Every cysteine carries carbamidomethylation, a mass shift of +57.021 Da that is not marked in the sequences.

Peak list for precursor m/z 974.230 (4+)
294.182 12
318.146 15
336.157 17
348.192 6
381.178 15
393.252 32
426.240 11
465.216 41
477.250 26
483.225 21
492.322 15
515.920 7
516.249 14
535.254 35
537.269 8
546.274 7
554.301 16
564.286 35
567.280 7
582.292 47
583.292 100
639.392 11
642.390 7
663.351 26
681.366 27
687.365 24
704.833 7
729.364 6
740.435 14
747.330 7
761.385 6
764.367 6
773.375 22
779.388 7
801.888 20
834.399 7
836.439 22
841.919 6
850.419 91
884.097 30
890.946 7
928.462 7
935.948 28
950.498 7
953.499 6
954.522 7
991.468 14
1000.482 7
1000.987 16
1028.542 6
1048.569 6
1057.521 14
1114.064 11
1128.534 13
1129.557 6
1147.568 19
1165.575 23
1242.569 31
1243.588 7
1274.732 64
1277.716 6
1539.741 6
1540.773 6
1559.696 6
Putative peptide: SEGTFGIHVAENPSIQLLEGNPGPPADPDGGPRPQADR via the M+1 peak
Estimated probability: 80%
Runners-up: SEGTFGIHVAENPSIQ(deam)LLEGNPGPPADPDGGPRPQADR - 5%
Observed mass: 3892.891 Da (M+1 peak)
Peak assignments for the first candidate:
  583.292 y11(2+)
  850.419 y17(2+)
  535.254 internal PGPPAD
  1242.569 b12
  935.948 y19(2+)
  477.250 y9(2+)
  1165.575 y11
  773.375 y15(2+)
  801.888 y16(2+)
  1147.568 y11-18
  1000.987 y20(2+) M+1
  381.178 internal PPAD
  991.468 y20-18(2+)
  516.249 y15(3+) M+1
  1128.534 b11
  567.280 y17(3+)
  928.462 b9
  890.946 b17(2+)
  1000.482 y20(2+)
  704.833 b14-18(2+)
  515.920 y15(3+)
  834.399 b16(2+)
  764.367 y15-18(2+)
  761.385 b15-18(2+)
  1539.741 b15
  953.499 y9

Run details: The sample was prepared from Homo sapiens. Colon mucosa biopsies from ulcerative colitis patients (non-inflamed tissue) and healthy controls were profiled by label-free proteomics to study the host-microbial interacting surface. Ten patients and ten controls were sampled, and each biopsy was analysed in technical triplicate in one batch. The proteins were cleaved with trypsin. Peptides were fragmented with HCD.